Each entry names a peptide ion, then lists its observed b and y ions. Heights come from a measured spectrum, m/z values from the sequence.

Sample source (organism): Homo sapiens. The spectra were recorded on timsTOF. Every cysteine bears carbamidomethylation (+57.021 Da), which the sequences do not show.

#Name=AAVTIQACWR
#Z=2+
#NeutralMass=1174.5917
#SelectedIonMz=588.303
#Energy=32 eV
m/z,Relative,ion
343.198,837,b4
521.229,854,y3
592.266,675,y4
720.325,717,y5
833.409,999,y6
934.456,743,y7

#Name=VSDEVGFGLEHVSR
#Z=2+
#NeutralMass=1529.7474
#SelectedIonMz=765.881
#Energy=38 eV
m/z,Relative,ion
262.151,684,y2
302.135,999,b3
431.177,769,b4
498.278,260,y4
530.246,551,b5
587.267,557,b6
627.321,351,y5
734.336,321,b7
740.405,509,y6
791.357,309,b8
797.426,605,y7
944.495,424,y8
1001.516,581,y9
1033.484,412,b10
1100.585,612,y10
1170.543,406,b11
1229.627,357,y11
1344.654,345,y12

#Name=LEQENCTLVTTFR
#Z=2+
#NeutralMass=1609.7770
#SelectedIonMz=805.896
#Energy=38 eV
m/z,Relative,ion
243.134,334,b2
322.187,428,y2
371.193,290,b3
423.235,584,y3
500.235,375,b4
524.283,999,y4
614.278,259,b5
623.351,473,y5
736.435,183,y6
774.309,201,b6
837.483,334,y7
875.356,464,b7
988.440,187,b8
997.514,317,y8
1087.509,392,b9
1111.556,366,y9
1188.557,236,b10
1240.599,116,y10
1368.658,250,y11

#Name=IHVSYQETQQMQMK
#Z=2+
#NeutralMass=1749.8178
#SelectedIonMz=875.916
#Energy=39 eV
m/z,Relative,ion
251.150,533,b2
278.153,999,y2
350.219,554,b3
437.251,250,b4
600.314,405,b5
665.311,486,y5
728.373,432,b6
958.463,250,b8
1023.460,344,y8
1151.518,236,y9
1214.580,425,b10
1314.582,297,y10
1401.614,223,y11
1473.679,338,b12
1500.682,196,y12

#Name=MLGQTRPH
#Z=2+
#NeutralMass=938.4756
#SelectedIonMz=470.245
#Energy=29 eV
m/z,Relative,ion
245.132,123,b2
302.153,298,b3
409.231,137,y3
510.278,121,y4
638.337,506,y5
687.361,99,b6
695.358,999,y6
808.442,232,y7

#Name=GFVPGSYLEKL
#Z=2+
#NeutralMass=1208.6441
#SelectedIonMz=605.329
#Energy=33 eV
m/z,Relative,ion
260.197,117,y2
389.239,373,y3
401.218,345,b4
502.324,215,y4
665.387,351,y5
752.419,234,y6
809.440,256,y7
906.493,999,y8
950.462,382,b9
1005.562,136,y9

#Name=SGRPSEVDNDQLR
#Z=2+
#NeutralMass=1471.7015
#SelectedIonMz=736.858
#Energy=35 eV
m/z,Relative,ion
614.289,609,b6
645.331,999,y5
828.385,351,b8
859.427,585,y7
1172.554,359,y10